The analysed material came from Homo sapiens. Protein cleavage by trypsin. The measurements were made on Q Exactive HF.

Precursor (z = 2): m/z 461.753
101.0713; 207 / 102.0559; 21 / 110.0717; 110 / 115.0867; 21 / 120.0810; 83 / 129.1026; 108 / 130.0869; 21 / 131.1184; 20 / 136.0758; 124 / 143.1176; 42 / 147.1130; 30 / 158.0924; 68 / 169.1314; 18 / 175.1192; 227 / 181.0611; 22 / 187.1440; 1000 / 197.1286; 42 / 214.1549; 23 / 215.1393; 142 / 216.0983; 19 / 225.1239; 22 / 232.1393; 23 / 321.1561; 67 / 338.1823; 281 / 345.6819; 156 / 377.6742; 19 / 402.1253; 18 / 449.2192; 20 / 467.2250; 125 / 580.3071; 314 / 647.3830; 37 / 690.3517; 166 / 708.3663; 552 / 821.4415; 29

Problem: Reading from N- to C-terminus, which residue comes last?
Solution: R = arginine.

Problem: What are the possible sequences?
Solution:
- TLQLEYR (0.99)

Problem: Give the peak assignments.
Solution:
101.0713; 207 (Imm-Q) / 102.0559; 21 (Imm-E) / 110.0717; 110 (n/a) / 115.0867; 21 (n/a) / 120.0810; 83 (n/a) / 129.1026; 108 (n/a) / 130.0869; 21 (n/a) / 131.1184; 20 (n/a) / 136.0758; 124 (Imm-Y) / 143.1176; 42 (n/a) / 147.1130; 30 (n/a) / 158.0924; 68 (y1-NH3+) / 169.1314; 18 (n/a) / 175.1192; 227 (y1+) / 181.0611; 22 (n/a) / 187.1440; 1000 (a2+) / 197.1286; 42 (b2-H2O+) / 214.1549; 23 (n/a) / 215.1393; 142 (b2+) / 216.0983; 19 (n/a) / 225.1239; 22 (n/a) / 232.1393; 23 (n/a) / 321.1561; 67 (y2-NH3+) / 338.1823; 281 (y2+) / 345.6819; 156 (y5-H2O++) / 377.6742; 19 (n/a) / 402.1253; 18 (n/a) / 449.2192; 20 (y3-H2O+) / 467.2250; 125 (y3+) / 580.3071; 314 (y4+) / 647.3830; 37 (n/a) / 690.3517; 166 (y5-H2O+) / 708.3663; 552 (y5+) / 821.4415; 29 (n/a)

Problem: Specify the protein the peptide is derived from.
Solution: Copine-1 (CPNE1, Q99829), residues 61 to 67.

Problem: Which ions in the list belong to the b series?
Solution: b2.